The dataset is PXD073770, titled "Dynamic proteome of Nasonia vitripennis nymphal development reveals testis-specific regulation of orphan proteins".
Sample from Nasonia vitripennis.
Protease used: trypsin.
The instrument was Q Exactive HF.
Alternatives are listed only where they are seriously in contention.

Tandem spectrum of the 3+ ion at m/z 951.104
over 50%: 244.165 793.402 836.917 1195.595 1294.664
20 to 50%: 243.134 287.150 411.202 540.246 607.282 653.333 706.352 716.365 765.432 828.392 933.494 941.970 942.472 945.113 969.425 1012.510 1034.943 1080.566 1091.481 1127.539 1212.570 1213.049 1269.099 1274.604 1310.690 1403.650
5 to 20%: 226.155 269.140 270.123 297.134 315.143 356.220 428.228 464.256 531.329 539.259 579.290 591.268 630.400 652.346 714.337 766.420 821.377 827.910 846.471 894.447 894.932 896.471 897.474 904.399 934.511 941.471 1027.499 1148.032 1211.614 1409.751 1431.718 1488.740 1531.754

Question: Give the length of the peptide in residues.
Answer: Peptide length = 23 residues.

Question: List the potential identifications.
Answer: QWLELLMMC[Carbamidomethyl]DKEFDAINSYGYPK
Certainty: 90%

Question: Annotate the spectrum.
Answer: 226.155 -> y2-H2O, 243.134 -> int LE, 244.165 -> y2, 287.150 -> a2, 297.134 -> b2-H2O, 315.143 -> b2, 356.220 -> int LEL, 411.202 -> b3-NH3, 428.228 -> b3, 464.256 -> y4, 539.259 -> b4-H2O, 540.246 -> b4-NH3, 652.346 -> b5-H2O, 653.333 -> b5-NH3, 714.337 -> y6, 765.432 -> b6-H2O, 766.420 -> b6-NH3, 828.392 -> y7, 896.471 -> b7-H2O, 941.471 -> y8, 945.113 -> parent-H2O+++, 969.425 -> y16++, 1012.510 -> y9, 1027.499 -> b8-H2O, 1034.943 -> y17++, 1091.481 -> y18++, 1127.539 -> y10, 1148.032 -> y19++, 1212.570 -> y20++, 1269.099 -> y21++, 1274.604 -> y11, 1403.650 -> y12, 1531.754 -> y13